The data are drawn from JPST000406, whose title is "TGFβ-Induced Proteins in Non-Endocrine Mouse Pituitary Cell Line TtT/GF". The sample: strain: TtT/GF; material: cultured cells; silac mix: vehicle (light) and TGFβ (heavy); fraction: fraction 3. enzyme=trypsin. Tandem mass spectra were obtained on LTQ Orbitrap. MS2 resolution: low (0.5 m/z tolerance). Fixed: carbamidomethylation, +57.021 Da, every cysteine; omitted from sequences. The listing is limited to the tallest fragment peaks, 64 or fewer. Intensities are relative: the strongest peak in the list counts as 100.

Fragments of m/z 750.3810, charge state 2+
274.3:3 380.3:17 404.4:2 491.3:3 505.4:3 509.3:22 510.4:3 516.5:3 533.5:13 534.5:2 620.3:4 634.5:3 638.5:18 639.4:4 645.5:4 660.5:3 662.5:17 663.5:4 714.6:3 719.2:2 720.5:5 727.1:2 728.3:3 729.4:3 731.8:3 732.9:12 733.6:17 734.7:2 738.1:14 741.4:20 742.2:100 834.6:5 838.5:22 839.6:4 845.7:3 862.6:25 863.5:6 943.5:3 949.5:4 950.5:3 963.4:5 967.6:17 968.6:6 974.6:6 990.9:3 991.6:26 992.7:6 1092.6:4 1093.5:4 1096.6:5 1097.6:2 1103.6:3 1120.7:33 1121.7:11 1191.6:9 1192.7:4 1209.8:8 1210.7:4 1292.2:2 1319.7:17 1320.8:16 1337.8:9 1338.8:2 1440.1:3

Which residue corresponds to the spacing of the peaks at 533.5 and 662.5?
The peaks are 129.0 apart, matching glutamate (E) with residue mass 129.0.

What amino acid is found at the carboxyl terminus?
That is arginine (R).

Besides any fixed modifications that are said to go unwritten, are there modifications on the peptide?
Yes, the peptide has a heavy SILAC label on R1 and a heavy SILAC label on R12.

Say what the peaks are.
m/z 380.3: y3
m/z 509.3: y4
m/z 638.5: y5
m/z 838.5: y7
m/z 967.6: y8
m/z 1096.6: y9
m/z 1209.8: y10
m/z 1337.8: y11
m/z 404.4: b3
m/z 533.5: b4
m/z 662.5: b5
m/z 733.6: b6
m/z 862.6: b7
m/z 991.6: b8
m/z 1120.7: b9
m/z 1191.6: b10
m/z 1319.7: b11
m/z 491.3: y4-H2O
m/z 949.5: y8-H2O
m/z 274.3: b2-NH3
m/z 516.5: b4-NH3
m/z 645.5: b5-NH3
m/z 845.7: b7-NH3
m/z 974.6: b8-NH3
m/z 1103.6: b9-NH3
m/z 505.4: a4
m/z 634.5: a5
m/z 834.6: a7
m/z 741.4: precursor-H2O++
m/z 510.4: y4 M+1
m/z 534.5: b4 M+1
m/z 639.4: y5 M+1
m/z 663.5: b5 M+1
m/z 734.7: b6 M+1
m/z 839.6: y7 M+1
m/z 863.5: b7 M+1
m/z 968.6: y8 M+1
m/z 992.7: b8 M+1
m/z 1097.6: y9 M+1
m/z 1121.7: b9 M+1
m/z 1210.7: y10 M+1
m/z 1338.8: y11 M+1

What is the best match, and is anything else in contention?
{"R(+6)QLEEAEEEAQR(+6)": 0.99}

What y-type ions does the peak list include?
y3, y4, y5, y7, y8, y9, y10 and y11.

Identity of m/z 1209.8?
m/z 1209.8 = y10; the last 10 residues (LEEAEEEAQR), charge 1+.